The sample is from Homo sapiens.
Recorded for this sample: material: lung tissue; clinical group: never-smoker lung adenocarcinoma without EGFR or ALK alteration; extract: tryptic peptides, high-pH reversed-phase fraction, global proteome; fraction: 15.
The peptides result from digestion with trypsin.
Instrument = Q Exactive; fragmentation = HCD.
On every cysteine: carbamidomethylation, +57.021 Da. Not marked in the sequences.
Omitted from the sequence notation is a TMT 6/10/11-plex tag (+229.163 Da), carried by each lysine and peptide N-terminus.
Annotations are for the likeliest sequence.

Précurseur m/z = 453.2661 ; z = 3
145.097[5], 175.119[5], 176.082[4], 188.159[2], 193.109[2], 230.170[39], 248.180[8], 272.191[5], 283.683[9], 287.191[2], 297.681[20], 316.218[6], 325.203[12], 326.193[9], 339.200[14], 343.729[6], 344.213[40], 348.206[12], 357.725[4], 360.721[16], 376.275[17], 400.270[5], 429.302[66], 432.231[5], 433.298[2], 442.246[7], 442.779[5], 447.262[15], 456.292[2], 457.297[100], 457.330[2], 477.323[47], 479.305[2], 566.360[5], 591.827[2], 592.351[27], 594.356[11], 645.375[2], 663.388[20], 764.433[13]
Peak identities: y1+ (376.275), y2+ (477.323), y3+ (592.351), y4+ (663.388), y5+ (764.433), b1+ (287.191), b2+ (344.213), b3+ (457.297), b4+ (594.356), b4++ (297.681), b5++ (348.206), y4-H2O+ (645.375), y6-H2O++ (442.246), b5-H2O++ (339.200), b7-H2O++ (432.231), a2+ (316.218), a3+ (429.302), a4+ (566.360), prec-H2O+++ (447.262), tag ion (230.170)
Leading candidate: GGIHTADTK - very strong
Mods: only the fixed ones | Formula: C53[13C]8H102N14[15N]2O18 | Precursor mass error: -0.2 ppm | Matched intensity: 82% | Taxon: Homo sapiens | Neutral mass: 1356.776 Da